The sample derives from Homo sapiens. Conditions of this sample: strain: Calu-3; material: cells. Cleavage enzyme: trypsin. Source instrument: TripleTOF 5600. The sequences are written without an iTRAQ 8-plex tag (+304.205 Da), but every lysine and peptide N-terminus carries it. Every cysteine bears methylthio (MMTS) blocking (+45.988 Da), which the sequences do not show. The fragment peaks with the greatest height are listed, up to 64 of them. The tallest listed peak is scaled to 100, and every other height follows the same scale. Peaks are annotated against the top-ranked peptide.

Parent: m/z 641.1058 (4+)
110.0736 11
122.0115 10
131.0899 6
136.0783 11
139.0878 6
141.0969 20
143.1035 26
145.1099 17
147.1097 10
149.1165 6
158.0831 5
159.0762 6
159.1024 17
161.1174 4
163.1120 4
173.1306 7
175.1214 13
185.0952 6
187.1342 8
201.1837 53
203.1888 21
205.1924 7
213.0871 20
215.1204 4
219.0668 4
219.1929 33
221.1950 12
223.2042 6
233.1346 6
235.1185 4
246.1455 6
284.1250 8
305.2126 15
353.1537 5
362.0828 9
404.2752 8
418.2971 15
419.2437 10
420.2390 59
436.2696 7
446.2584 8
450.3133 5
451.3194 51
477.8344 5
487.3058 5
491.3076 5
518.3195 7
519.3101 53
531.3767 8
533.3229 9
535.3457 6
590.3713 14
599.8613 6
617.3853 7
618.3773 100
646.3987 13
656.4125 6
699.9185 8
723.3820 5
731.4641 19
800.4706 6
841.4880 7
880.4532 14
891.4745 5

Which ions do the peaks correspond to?
451.3194 y(1), 477.8344 y(3)++, 535.3457 y(4)++, 599.8613 y(5)++, 656.4125 y(6)++, 699.9185 y(7)++, 841.4880 y(10)++, 420.2390 b(1), 519.3101 b(2), 618.3773 b(3), 731.4641 b(4), 880.4532 b(5), 491.3076 a(2), 590.3713 a(3), 159.0762 int(AS), 213.0871 int(PD), 284.1250 int(PDA), 362.0828 int(CPD), 305.2126 cleaved tag

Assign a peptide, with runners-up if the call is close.
DVVICPDASLEDAKK - confident

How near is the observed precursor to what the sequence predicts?
theoretical_mz=641.1075; error=-2.6 ppm.

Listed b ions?
b1, b2, b3, b4 and b5.

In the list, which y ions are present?
y1, y3, y4, y5, y6, y7 and y10.